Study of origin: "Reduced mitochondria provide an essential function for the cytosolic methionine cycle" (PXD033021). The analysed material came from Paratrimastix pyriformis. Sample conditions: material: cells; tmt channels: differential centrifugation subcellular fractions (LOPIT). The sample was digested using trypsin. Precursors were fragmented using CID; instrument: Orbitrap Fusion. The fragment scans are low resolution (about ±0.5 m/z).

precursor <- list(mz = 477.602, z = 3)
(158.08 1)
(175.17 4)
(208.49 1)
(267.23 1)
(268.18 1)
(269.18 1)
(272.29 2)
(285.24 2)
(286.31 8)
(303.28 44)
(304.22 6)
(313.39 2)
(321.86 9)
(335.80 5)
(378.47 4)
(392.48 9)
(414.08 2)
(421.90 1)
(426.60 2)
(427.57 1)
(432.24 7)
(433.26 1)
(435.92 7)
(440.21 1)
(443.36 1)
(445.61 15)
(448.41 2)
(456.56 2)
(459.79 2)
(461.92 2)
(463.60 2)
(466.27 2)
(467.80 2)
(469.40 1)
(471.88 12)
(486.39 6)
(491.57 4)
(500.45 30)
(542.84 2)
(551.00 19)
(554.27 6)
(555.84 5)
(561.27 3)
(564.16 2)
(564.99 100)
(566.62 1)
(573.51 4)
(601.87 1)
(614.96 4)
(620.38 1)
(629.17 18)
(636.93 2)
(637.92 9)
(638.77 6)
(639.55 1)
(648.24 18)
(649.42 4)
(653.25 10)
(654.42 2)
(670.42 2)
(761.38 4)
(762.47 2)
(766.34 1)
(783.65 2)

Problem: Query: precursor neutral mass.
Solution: 1429.784 Da [(m/z − 1.00728) × 3].

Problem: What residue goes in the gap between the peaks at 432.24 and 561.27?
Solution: Spacing 129.03 -> glutamate (E), residue mass 129.04.

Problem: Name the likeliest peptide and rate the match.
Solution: [+229.1629]-RGQVISEEQR (0.99)

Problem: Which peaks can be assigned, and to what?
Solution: y1 = 175.17, y2-18 = 285.24, y2 = 303.28, b4(2+) = 335.80, b5(2+) = 392.48, y3 = 432.24, y3+i = 433.26, b6(2+) = 435.92, parent-18(3+) = 471.88, b7(2+) = 500.45, b3-17 = 554.27, b8-18(2+) = 555.84, y4 = 561.27, b8(2+) = 564.99, b9(2+) = 629.17, y5 = 648.24, y5+i = 649.42, y6 = 761.38, y6+i = 762.47